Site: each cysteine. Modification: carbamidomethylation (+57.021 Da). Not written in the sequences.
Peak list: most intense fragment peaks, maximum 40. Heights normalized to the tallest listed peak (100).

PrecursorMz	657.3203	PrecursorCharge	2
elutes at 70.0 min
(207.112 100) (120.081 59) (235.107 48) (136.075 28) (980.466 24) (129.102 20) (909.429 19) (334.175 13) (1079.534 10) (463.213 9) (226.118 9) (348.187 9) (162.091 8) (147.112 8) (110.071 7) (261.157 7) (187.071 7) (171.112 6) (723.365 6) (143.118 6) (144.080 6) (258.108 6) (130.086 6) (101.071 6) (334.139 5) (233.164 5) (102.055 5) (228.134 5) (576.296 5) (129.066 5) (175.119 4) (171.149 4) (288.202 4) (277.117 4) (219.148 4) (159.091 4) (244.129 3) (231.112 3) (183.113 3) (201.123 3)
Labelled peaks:
147.112 y1 +K
261.157 y2 +N
348.187 y3 +S
463.213 y4 +D
576.296 y5 +L
723.365 y6 +F
909.429 y8 +GE
980.466 y9 +A
1079.534 y10 +V
235.107 b2 +SF
334.175 b3 +V
129.102 y1-H2O
130.086 y1-NH3
244.129 y2-NH3
207.112 a2
101.071 internal AG-CO
129.066 internal AG
143.118 internal VA-CO
171.112 internal VA
187.071 internal GE
228.134 internal VAG
258.108 internal AGE
277.117 internal EF
334.139 internal GEF
102.055 Imm-E
120.081 Imm-F
Peptide call: SFVAGEFLDSNK
Confidence: 99%
Modifications: none
Molecular formula: C59H88N14O20
Calculated mass: 1312.6299 Da
Cleavages seen: 9 of 11
Species: Brugia malayi

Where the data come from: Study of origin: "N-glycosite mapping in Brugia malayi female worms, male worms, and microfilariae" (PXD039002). The material is from Brugia malayi. The sample: material: microfilariae; time: microfilariae; treatment: PNGase F deglycosylation in 18O water; extract: total tryptic peptides (no enrichment). Proteins were subjected to digestion with trypsin. The instrument was Q Exactive, and the fragmentation method was HCD.